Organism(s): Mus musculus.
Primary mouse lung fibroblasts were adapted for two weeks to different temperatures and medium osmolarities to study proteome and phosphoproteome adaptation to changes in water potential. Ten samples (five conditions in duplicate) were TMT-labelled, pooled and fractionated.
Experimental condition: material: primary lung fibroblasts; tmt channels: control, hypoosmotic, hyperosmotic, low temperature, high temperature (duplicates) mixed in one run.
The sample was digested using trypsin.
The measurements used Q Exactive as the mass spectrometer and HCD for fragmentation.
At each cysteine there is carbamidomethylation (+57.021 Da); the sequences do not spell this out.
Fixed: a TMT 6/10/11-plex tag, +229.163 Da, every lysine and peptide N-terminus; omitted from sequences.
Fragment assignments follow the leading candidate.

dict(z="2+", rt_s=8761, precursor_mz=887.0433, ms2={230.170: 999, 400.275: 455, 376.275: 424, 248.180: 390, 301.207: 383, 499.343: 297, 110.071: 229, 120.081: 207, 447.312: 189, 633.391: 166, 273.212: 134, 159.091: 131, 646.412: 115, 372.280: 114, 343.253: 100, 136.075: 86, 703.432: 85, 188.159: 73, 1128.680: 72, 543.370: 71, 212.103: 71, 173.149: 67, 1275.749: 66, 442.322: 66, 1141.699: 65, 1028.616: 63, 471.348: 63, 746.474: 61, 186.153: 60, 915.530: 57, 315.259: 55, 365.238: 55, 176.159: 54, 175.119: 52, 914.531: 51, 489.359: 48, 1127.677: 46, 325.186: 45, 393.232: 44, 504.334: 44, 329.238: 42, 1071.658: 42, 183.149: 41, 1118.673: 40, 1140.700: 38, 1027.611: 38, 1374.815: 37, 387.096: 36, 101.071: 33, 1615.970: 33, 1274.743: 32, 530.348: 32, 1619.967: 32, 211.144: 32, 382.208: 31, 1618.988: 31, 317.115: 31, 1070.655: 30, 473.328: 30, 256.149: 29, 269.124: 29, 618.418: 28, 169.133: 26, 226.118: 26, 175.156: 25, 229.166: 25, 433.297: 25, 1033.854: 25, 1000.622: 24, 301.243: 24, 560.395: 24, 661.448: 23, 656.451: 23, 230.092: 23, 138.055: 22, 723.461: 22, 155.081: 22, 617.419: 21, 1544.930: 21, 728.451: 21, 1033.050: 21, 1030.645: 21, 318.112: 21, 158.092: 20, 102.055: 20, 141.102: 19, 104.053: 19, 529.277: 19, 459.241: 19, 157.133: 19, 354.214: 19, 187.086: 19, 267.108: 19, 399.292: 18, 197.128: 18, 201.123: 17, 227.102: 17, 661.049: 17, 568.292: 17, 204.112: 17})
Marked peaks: 120.08 imm(F), 155.08 int. GP, 159.09 imm(W), 212.10 int. PN, 230.17 whole tag, 269.12 int. GPN, 273.21 a1, 301.21 b1, 325.19 int. PNL, 372.28 a2, 376.28 y1, 382.21 int. GPNL, 400.28 b2, 447.31 y2, 471.35 a3, 499.34 b3, 618.42 a4, 633.39 y3, 646.41 b4, 703.43 b5, 746.47 y4, 914.53 b7, 915.53 b7 13C, 1027.61 b8, 1070.66 y7, 1127.68 y8, 1140.70 b9, 1274.74 y9
Leading candidate: AVVFGPNLLWAK [99%]
Modified residues: only the fixed ones
Formula: C81[13C]8H139N17[15N]2O18
Matched intensity: 59%
Backbone bonds with an ion: 10 of 11
Protein match: Rho GTPase-activating protein 1 (Arhgap1, Q5FWK3)
Residues: 393-404
Species: Mus musculus
Measured neutral mass: 1772.072 Da